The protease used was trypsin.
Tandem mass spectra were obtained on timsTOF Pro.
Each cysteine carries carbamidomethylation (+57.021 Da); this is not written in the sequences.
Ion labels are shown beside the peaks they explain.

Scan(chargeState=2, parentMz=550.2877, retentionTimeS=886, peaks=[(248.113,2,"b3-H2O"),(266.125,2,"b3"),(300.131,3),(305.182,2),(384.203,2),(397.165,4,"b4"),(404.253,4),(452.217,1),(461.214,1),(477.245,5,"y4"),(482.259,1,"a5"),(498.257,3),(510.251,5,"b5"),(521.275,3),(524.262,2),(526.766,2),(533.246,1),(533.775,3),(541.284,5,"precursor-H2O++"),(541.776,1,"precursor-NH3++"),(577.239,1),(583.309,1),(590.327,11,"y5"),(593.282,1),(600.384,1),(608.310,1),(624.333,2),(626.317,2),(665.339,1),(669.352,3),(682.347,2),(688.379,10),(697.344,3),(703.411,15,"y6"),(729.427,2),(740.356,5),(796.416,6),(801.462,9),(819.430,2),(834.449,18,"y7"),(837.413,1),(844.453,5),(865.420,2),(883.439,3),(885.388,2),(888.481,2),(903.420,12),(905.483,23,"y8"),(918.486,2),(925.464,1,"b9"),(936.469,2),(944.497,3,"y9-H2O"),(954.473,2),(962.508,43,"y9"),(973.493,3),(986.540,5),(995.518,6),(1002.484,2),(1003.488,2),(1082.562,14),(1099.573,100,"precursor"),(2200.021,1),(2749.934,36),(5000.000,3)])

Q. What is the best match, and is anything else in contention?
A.
1) HGAMLINTSR (prob. 99%)

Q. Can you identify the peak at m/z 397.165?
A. m/z 397.165 corresponds to b4, i.e. the first 4 residues (HGAM), charge 1+.

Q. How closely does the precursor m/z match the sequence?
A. Calc. m/z 550.2875, error +0.4 ppm.

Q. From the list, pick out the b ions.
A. b3, b4, b5 and b9.

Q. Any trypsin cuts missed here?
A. Count: 0.